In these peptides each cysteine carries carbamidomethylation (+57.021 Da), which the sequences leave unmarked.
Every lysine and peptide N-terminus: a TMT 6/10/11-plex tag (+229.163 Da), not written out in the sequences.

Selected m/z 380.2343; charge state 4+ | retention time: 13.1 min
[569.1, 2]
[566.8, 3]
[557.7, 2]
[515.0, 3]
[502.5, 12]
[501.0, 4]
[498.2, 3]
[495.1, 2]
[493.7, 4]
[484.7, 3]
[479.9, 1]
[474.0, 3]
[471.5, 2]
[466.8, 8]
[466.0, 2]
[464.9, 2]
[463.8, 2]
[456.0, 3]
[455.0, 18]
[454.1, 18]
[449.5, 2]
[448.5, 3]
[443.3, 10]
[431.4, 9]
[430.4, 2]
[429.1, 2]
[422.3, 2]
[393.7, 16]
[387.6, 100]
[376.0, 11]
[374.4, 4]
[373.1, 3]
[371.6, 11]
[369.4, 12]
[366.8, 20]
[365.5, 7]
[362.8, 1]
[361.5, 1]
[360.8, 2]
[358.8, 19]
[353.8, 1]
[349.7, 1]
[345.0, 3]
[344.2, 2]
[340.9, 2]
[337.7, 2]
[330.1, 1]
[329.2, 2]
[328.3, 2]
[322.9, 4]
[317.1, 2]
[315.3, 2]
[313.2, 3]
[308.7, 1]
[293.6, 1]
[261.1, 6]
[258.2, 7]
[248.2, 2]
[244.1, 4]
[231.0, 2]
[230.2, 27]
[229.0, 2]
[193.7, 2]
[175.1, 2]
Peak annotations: y4^2 366.8; y5^2 431.4; y6^2 466.8; y7^2 502.5; b5^2 393.7; b6^2 443.3
Best hit: REAAEVTRK (almost certain)
Theoretical neutral mass: 1516.9091 Da; Precursor mass error: -0.7 ppm; Intensity explained: 18%; Source protein: Cytoplasmic dynein 1 heavy chain 1 (Dync1h1, Q9JHU4); Position in protein: 3773-3781; Precursor neutral mass: 1516.908 Da; Order not fixed by the main ion series: R1-E2, T7-K9

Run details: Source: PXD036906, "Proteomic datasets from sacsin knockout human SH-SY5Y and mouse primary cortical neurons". Biological source: Mus musculus. Cleavage enzyme: trypsin. The method of fragmentation was CID. Fragment m/z values are accurate only to about 0.5.